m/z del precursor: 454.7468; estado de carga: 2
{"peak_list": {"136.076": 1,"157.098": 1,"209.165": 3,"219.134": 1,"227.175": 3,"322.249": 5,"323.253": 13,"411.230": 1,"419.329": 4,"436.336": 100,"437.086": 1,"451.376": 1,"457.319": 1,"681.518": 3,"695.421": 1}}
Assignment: SPTPHGLSL, probability 0.90
Mods: none | Molecular formula: C40H65N11O13 | Monoisotopic mass: 907.4763 Da | Matched intensity: 3% | Bonds covered: 2 of 8 | Organism: Homo sapiens
Fragment matches:
219.13,y2+
411.23,y8++
157.10,a2+

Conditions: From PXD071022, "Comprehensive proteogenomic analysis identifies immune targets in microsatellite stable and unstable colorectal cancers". The sample under study is from Homo sapiens. No protease digestion was performed before the peptides were measured. Spectra from Orbitrap Ascend.